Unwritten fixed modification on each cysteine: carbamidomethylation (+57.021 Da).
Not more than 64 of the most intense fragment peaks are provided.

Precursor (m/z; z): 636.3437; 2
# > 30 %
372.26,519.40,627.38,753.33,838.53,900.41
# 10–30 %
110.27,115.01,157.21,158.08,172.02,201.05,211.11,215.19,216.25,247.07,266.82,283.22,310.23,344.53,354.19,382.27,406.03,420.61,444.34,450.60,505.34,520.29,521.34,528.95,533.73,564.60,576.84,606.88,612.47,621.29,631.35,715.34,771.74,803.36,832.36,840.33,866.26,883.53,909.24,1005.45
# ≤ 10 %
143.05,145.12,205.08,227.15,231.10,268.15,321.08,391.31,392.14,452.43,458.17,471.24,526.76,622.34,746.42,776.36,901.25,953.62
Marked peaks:
  145.12 b2+
  158.08 y1-NH3+
  354.19 b4-H2O+
  372.26 b4+
  406.03 y4+
  519.40 y5+
  520.29 y5+ isotope
  528.95 y10++
  627.38 parent-H2O++
  746.42 y7+
  753.33 b8+
  803.36 y8+
  900.41 y9+
  901.25 y9+ isotope
  953.62 b10+
Best candidate: SGARPGQVLSSGR
Probability correct: 0.99
Other contenders: none in contention
Mods: none | Elemental formula: C51H90N20O18 | Precursor error: -1.1 ppm | Backbone bonds with an ion: 8 of 12 | Precursor neutral mass: 1270.673 Da | Residues the ladder does not order: S1-G2, Q7-V8, S11-R13

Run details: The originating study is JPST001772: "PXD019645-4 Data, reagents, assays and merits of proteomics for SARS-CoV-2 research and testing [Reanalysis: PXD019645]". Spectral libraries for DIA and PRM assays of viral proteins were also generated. Digestion protease: trypsin. For these measurements the instrument was Orbitrap Fusion Lumos. Low-resolution MS/MS; allow 0.5 m/z on fragment masses.